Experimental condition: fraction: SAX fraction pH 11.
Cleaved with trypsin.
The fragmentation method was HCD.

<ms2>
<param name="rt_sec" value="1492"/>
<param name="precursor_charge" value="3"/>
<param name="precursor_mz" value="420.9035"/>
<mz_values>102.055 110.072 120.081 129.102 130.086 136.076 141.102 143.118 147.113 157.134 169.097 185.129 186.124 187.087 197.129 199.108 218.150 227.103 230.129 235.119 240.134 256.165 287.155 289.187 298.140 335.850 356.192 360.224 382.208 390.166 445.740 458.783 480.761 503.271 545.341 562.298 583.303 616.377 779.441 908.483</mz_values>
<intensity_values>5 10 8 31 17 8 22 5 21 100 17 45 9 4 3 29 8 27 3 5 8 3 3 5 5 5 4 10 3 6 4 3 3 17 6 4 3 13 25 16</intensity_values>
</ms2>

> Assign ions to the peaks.
102.055 (imm E) | 129.102 (y1-H2O) | 130.086 (y1-NH3) | 136.076 (imm Y) | 141.102 (internal-AP-CO) | 147.113 (y1) | 157.134 (a2) | 169.097 (internal-AP) | 185.129 (b2) | 199.108 (internal-PE-CO) | 218.150 (y2) | 227.103 (internal-PE) | 256.165 (b3) | 289.187 (y3) | 298.140 (internal-APE) | 335.850 (y9³⁺) | 360.224 (y4) | 390.166 (internal-PEY) | 445.740 (y8-H2O²⁺) | 503.271 (y9²⁺) | 545.341 (y5) | 616.377 (y6) | 779.441 (y7) | 908.483 (y8)

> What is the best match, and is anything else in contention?
ALAPEYAK[Carbamidomethyl]AAAK, 0.90